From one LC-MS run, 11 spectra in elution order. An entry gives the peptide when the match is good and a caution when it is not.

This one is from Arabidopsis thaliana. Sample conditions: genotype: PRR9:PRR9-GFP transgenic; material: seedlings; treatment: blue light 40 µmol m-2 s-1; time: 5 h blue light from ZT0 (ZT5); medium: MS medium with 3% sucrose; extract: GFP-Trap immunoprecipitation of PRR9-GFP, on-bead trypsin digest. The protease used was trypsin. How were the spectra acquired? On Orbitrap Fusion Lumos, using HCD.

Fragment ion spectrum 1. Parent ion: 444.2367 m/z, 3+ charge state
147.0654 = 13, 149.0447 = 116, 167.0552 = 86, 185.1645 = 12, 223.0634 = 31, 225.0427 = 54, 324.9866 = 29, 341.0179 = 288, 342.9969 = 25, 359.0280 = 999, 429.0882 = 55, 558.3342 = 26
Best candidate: VLSTEQDPSAKR (prob. 60%)
Peaks accounted for:
ion	m/z
a2	185.1645
y5	558.3342

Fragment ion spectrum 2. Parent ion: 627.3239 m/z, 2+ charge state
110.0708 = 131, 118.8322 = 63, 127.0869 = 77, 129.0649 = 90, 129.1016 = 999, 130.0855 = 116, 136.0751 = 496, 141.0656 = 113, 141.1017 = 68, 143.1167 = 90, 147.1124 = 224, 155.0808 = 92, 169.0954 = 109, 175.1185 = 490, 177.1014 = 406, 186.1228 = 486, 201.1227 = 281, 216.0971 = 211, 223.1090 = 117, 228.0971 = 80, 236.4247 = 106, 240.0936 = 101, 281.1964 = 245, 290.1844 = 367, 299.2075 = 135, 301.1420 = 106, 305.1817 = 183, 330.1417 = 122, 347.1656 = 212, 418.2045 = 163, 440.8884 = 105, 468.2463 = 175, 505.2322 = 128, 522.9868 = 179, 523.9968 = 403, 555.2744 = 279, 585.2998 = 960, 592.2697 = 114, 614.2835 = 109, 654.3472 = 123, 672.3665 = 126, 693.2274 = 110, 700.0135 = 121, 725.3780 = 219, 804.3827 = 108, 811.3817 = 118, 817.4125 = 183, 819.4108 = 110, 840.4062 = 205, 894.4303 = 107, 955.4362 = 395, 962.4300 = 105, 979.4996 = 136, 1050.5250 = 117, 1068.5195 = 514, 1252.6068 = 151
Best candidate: GKLDDAVSYGTK (prob. 99%)
Peaks accounted for:
ion	m/z
y1-H2O	129.1016
y1-NH3	130.0855
immonium Y	136.0751
y1	147.1124
b2-NH3	169.0954
b2	186.1228
b3-H2O	281.1964
b3	299.2075
y3	305.1817
y4	468.2463
y5	555.2744
y6	654.3472
y7	725.3780
y8	840.4062
y9	955.4362
y10-H2O	1050.5250
y10	1068.5195

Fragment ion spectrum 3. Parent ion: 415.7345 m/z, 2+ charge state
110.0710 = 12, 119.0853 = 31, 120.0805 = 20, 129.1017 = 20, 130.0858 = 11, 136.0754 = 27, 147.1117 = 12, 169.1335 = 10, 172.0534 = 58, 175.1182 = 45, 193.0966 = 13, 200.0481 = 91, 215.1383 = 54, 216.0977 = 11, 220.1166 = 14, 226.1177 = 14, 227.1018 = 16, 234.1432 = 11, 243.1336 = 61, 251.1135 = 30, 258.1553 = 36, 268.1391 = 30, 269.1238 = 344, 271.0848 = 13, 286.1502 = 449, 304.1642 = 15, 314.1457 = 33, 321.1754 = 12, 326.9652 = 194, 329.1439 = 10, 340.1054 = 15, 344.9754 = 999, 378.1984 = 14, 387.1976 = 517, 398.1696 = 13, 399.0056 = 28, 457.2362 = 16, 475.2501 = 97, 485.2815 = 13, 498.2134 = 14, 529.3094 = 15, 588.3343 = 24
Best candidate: IEIPGSSK (prob. 90%)
Peaks accounted for:
ion	m/z
y1-H2O	129.1017
y1-NH3	130.0858
y1	147.1117
a2	215.1383
y2	234.1432
b2	243.1336
y3	321.1754
y4	378.1984
y5-H2O	457.2362
y5	475.2501
y6	588.3343

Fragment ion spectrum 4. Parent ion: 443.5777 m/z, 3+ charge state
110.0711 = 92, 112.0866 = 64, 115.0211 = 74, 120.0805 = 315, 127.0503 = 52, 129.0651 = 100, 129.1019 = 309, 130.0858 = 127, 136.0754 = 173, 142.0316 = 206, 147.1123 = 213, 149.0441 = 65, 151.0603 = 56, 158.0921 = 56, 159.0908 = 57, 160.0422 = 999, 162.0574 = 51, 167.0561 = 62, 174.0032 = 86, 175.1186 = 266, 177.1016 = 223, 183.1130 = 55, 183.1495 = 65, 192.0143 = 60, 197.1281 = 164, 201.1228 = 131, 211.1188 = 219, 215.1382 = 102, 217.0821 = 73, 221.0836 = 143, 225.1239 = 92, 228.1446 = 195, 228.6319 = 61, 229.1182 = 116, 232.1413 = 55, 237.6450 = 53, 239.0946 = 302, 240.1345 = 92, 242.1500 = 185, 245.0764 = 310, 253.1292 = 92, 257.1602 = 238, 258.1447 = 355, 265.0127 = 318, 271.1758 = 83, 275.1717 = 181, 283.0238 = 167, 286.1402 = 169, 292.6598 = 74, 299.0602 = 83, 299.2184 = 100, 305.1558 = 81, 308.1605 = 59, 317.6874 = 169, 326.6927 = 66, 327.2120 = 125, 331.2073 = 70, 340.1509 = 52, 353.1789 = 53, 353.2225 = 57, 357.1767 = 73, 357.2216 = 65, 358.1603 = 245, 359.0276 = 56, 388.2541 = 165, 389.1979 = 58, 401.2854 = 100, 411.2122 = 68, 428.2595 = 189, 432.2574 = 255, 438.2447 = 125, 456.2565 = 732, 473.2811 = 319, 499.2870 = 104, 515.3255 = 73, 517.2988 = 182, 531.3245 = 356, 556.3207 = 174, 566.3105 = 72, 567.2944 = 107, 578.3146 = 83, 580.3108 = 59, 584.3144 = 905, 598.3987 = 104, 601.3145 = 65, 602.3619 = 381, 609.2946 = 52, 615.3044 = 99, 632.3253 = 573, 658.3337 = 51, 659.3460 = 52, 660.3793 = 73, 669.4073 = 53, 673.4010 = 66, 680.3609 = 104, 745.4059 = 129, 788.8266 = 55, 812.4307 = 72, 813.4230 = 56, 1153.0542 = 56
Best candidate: ARVEQLDELQK (prob. 99%)
Peaks accounted for:
ion	m/z
immonium R-NH3	112.0866
y1-H2O	129.1019
y1-NH3	130.0858
y1	147.1123
b2-NH3	211.1188
b2	228.1446
b4++	228.6319
y2-H2O	257.1602
y2-NH3	258.1447
y2	275.1717
b5++	292.6598
a3	299.2184
b3	327.2120
internal-LDE-H2O	340.1509
internal-VEQ	357.1767
internal-LDE	358.1603
y3	388.2541
a4	428.2595
b4-H2O	438.2447
b4	456.2565
y4-H2O	499.2870
y4	517.2988
a5	556.3207
b5-H2O	566.3105
b5-NH3	567.2944
b5	584.3144
y5-NH3	615.3044
y5	632.3253
b6-NH3	680.3609
y6	745.4059
b7	812.4307

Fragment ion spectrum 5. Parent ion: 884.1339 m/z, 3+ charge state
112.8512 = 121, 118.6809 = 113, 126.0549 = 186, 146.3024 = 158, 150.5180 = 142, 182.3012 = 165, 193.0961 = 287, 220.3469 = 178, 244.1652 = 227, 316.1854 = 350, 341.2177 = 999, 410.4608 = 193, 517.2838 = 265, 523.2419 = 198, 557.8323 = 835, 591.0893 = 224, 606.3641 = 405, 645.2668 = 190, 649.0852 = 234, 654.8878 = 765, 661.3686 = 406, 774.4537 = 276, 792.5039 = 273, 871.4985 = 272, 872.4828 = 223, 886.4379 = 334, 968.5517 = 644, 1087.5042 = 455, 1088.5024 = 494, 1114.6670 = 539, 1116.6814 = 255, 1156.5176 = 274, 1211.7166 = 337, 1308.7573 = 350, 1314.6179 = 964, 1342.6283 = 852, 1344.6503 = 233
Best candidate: LRGEVTNDSDSPAPPPPQPAAVLPPK (prob. 90%)
Peaks accounted for:
ion	m/z
y2	244.1652
y3	341.2177
y11++	557.8323
y12++	606.3641
y13++	654.8878
y8	792.5039
b10	1087.5042
b10 iso1	1088.5024
y11	1114.6670
b11-H2O	1156.5176
y12	1211.7166
y13	1308.7573
b13	1342.6283

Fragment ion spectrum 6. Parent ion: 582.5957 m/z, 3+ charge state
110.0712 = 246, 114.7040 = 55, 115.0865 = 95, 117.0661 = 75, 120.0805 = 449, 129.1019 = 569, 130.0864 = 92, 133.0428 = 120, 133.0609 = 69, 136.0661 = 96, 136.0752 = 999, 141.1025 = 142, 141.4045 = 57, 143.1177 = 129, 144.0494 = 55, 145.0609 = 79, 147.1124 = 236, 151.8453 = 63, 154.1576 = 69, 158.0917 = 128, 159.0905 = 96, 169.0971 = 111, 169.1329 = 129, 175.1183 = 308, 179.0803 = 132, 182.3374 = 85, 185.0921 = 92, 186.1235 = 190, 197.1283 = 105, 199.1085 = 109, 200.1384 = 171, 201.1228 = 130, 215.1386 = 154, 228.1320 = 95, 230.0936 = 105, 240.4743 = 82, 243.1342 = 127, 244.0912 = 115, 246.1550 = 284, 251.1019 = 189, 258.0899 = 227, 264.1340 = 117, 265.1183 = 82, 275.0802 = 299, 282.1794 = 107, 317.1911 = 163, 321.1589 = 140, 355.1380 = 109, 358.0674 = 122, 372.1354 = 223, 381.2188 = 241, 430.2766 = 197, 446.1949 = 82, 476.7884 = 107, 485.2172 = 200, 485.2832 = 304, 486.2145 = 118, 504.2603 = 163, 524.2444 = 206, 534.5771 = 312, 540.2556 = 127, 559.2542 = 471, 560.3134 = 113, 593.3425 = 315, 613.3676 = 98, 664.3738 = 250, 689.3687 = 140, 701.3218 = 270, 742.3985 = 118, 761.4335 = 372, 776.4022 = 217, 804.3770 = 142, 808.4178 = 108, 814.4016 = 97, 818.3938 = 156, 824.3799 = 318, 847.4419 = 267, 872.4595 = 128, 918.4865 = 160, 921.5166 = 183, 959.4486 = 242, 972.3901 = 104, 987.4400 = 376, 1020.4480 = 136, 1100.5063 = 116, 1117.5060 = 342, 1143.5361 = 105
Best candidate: GSPC[+57.0215]NIPTDYHWGNK (prob. 99%)
Peaks accounted for:
ion	m/z
immonium H	110.0712
a2	117.0661
y1-H2O	129.1019
y1-NH3	130.0864
immonium C(cam)	133.0428
immonium Y	136.0752
b2	145.0609
y1	147.1124
immonium W	159.0905
y5++	321.1589
internal-PC[+57.0215]N	372.1354
internal-PC[+57.0215]NI	485.2172
y4	504.2603
y13+++	534.5771
y9++	559.2542
y6	804.3770
y8	1020.4480
y9	1117.5060

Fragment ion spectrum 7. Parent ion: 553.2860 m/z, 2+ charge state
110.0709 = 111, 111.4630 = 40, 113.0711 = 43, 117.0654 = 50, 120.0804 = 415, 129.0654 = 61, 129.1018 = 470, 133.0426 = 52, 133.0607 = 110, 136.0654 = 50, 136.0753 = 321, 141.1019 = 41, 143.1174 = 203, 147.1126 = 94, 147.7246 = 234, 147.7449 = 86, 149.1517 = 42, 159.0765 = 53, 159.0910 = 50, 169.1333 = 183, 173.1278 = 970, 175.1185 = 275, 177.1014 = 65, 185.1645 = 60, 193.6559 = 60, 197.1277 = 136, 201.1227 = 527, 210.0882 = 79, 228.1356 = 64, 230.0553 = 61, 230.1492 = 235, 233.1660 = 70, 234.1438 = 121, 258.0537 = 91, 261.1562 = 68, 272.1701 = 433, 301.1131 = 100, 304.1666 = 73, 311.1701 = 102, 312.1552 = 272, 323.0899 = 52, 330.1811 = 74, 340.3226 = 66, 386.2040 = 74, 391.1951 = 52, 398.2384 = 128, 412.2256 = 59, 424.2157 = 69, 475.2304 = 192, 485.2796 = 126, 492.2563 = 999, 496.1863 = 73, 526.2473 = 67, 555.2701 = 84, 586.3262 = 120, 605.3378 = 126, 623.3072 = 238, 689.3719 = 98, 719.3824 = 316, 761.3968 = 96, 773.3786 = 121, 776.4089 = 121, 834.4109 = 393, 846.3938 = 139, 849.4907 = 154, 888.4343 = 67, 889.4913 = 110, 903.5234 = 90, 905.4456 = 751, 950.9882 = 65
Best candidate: SLADNIPGYR (prob. 99%)
Peaks accounted for:
ion	m/z
immonium Y	136.0753
a2	173.1278
y1	175.1185
b2	201.1227
internal-NI	228.1356
internal-ADN	301.1131
y4-NH3	475.2304
y4	492.2563
y5	605.3378
y6	719.3824
y7	834.4109
y8	905.4456

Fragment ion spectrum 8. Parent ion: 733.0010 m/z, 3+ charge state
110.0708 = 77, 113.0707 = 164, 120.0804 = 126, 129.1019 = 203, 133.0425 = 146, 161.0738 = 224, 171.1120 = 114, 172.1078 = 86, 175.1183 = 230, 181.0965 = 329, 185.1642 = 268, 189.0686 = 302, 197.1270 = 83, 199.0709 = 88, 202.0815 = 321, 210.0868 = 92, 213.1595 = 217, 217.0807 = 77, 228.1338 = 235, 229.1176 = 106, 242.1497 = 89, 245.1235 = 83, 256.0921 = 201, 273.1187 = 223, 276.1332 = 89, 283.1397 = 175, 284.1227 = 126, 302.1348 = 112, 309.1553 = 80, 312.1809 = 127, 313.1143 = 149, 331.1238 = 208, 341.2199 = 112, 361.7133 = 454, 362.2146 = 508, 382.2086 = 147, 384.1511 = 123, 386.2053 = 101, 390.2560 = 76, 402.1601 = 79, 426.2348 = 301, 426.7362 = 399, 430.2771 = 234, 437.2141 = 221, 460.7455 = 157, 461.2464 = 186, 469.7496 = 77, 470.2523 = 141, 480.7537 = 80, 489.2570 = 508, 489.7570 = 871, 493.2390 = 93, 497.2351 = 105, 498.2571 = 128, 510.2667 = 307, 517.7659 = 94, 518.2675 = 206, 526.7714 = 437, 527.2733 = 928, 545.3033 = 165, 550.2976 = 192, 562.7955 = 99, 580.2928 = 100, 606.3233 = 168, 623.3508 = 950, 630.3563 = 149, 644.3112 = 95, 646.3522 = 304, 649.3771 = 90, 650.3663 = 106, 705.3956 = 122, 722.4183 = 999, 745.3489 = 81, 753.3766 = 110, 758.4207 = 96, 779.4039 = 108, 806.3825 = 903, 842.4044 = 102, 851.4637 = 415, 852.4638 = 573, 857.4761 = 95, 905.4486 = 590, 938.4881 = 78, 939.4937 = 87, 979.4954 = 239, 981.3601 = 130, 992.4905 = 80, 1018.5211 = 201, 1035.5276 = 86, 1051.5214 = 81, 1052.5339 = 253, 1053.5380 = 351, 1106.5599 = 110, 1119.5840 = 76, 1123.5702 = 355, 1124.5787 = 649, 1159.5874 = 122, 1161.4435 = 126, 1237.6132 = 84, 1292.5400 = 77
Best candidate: FKDEEGDC[+57.0215]PTLVC[+57.0215]TDLAAR (prob. 90%)
Peaks accounted for:
ion	m/z
immonium F	120.0804
immonium C(cam)	133.0425
y1	175.1183
b7-H2O++	402.1601
y4	430.2771
y5	545.3033
y6	646.3522
y7	806.3825
y8	905.4486
b8	981.3601
y9	1018.5211
y10	1119.5840
b10-H2O	1161.4435
b11	1292.5400

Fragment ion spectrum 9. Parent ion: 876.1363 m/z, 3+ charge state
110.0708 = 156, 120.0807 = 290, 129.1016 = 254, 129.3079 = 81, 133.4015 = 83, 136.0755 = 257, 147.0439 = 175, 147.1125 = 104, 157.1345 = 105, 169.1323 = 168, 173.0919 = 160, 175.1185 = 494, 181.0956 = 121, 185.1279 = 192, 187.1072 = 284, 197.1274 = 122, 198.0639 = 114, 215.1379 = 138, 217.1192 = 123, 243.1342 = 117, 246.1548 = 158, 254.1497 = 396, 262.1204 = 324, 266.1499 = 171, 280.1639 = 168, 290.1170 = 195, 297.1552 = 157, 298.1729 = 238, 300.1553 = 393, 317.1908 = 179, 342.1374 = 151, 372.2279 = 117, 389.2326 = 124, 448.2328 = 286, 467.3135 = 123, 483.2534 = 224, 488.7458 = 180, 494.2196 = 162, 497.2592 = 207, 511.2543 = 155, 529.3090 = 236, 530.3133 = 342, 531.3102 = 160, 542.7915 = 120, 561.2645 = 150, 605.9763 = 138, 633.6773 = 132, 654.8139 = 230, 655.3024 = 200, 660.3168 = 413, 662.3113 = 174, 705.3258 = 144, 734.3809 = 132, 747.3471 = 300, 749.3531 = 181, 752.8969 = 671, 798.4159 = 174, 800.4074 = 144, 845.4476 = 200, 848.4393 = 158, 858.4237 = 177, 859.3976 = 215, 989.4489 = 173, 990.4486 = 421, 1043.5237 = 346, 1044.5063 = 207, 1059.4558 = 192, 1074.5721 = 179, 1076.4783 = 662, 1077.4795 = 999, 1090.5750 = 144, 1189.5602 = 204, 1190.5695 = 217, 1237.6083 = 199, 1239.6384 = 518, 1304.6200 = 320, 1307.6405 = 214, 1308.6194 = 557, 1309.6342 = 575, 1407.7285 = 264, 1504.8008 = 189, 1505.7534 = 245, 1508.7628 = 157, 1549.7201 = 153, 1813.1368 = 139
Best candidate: ATVAPSIPVTGQPPAPVSSANGPIQNR (prob. 45%); alternatively ATVAPSLPVTGQPPAPVSSANGPIQNR (prob. 45%)
The I/L forms fit the peaks equally well.
Peaks accounted for, assuming the first:
ion	m/z
b2	173.0919
y1	175.1185
b3-H2O	254.1497
y4	530.3133
y15++	752.8969
y7	798.4159
y17++	845.4476
y10	1043.5237
y12	1239.6384
y14	1407.7285
y15	1504.8008

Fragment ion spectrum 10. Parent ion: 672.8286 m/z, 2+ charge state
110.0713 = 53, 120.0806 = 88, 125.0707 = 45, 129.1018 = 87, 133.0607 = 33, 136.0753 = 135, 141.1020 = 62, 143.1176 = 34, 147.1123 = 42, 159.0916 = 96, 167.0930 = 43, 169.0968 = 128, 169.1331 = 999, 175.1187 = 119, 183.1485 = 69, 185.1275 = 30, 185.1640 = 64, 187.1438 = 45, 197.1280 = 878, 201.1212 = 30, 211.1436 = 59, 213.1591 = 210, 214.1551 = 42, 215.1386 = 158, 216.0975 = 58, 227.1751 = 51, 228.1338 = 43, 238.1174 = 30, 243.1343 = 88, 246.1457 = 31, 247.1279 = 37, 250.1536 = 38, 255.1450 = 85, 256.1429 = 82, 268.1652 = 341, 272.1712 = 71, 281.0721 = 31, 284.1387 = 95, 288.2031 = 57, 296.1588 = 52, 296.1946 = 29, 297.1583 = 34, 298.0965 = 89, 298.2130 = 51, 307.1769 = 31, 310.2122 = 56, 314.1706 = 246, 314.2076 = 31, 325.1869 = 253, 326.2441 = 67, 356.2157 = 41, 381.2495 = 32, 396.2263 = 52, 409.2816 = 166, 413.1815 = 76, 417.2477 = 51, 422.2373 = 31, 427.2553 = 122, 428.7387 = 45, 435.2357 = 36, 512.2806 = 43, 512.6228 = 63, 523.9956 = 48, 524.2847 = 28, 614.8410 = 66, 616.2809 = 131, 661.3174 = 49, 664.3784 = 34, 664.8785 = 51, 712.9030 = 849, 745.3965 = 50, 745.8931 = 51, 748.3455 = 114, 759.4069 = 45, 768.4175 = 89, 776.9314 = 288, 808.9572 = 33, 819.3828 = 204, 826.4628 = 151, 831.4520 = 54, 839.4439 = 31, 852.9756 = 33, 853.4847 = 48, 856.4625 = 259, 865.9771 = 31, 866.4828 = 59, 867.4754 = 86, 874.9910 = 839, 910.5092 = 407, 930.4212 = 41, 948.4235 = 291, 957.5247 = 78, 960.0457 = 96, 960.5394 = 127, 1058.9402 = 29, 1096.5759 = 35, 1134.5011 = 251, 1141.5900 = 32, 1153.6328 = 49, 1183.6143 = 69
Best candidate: LPWEASEDELR (prob. 90%)
Peaks accounted for:
ion	m/z
immonium W	159.0916
y1	175.1187
a2	183.1485
b2	211.1436
y2	288.2031
y3	417.2477
y10++	616.2809
y5	661.3174
y6	748.3455
y7	819.3828
y8-H2O	930.4212
y8	948.4235
y9	1134.5011

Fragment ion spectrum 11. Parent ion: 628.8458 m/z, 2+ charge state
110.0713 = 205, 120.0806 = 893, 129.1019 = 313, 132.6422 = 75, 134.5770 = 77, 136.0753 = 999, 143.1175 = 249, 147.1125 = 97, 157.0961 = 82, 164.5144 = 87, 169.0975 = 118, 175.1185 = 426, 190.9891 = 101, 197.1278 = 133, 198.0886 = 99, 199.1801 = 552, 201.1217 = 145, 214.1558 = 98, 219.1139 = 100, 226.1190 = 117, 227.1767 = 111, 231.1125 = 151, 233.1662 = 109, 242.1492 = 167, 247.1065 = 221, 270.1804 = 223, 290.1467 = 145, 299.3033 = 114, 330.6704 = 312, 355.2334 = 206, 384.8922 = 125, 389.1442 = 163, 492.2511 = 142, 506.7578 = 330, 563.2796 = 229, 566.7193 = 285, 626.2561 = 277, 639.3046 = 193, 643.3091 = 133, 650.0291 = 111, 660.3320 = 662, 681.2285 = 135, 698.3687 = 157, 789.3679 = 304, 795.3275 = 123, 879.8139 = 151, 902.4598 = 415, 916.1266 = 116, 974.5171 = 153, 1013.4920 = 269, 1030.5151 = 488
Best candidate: LIQLEQELDR (prob. 99%)
Peaks accounted for:
ion	m/z
y1	175.1185
a2	199.1801
b2	227.1767
y2	290.1467
y5++	330.6704
b3	355.2334
y8-H2O++	506.7578
y5-NH3	643.3091
y5	660.3320
y6	789.3679
y7	902.4598
y8-NH3	1013.4920
y8	1030.5151